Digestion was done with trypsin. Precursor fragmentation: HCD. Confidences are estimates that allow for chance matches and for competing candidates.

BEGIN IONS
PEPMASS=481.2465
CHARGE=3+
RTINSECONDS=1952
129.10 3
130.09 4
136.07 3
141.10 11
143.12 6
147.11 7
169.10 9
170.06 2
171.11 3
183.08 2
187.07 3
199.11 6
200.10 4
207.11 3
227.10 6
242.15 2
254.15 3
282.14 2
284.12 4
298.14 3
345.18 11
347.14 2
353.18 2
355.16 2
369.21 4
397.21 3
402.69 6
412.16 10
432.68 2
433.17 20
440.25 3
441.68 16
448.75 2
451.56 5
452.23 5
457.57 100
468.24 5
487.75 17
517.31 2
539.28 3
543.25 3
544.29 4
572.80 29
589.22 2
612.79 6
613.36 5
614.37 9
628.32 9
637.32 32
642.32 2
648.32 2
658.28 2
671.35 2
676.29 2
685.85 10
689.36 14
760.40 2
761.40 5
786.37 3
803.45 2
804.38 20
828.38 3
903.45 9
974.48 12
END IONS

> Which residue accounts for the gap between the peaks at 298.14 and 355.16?
Here the gap is 57.02, a match for glycine (G) with its residue mass of 57.02.

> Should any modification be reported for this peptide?
No.

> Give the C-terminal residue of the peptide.
Lysine, symbol K.

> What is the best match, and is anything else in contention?
  APEGIAVDGDRVDK [0.99]

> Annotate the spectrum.
y1-H2O+ at 129.10; y1-NH3+ at 130.09; a2+ at 141.10; internal GI-CO at 143.12; y1+ at 147.11; b2+ at 169.10; internal GI at 171.11; internal EG at 187.07; internal PE-CO at 199.11; internal PE at 227.10; internal GIA at 242.15; internal PEG at 284.12; b3+ at 298.14; y6++ at 345.18; b4+ at 355.16; internal PEGI at 397.21; y7++ at 402.69; a5+ at 440.25; y8++ at 452.23; y13+++ at 457.57; b5+ at 468.24; y9++ at 487.75; y4+ at 517.31; b6+ at 539.28; y10++ at 544.29; y11++ at 572.80; y12-H2O++ at 628.32; y12++ at 637.32; b13++ at 648.32; y6-H2O+ at 671.35; y13++ at 685.85; y6+ at 689.36; y7-H2O+ at 786.37; y7+ at 804.38; y8+ at 903.45; y9+ at 974.48